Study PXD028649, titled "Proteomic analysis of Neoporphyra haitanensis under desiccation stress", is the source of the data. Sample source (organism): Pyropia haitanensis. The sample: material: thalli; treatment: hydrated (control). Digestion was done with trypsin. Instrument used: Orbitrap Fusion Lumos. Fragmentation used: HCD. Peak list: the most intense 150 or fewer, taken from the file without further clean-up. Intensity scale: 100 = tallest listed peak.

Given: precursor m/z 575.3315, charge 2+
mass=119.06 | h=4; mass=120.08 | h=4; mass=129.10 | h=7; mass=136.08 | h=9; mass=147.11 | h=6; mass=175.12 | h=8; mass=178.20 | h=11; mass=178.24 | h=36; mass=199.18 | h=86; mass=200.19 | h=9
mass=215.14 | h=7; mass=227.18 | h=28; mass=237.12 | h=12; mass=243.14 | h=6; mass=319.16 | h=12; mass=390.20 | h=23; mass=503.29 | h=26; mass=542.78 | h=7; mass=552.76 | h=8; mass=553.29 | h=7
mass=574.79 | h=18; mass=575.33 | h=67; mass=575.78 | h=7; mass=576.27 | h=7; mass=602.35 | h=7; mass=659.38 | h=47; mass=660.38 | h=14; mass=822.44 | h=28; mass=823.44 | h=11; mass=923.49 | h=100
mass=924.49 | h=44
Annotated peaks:
y1-H2O 129.10
imm. Y 136.08
y1 147.11
a2 199.18
a2+i 200.19
int(IT) 215.14
b2 227.18
y5-H2O(2+) 243.14
y3 319.16
y4 390.20
y5 503.29
precursor(2+) 575.33
y6 602.35
y7 659.38
y7+i 660.38
y8 822.44
y8+i 823.44
y9 923.49
y9+i 924.49
Top candidate: LITYGVLAGDK (confidence 99%)
Calculated monoisotopic mass: 1148.6441 Da
Precursor error: +3.8 ppm
Share of listed intensity explained: 81%
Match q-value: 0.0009
Measured neutral mass: 1148.648 Da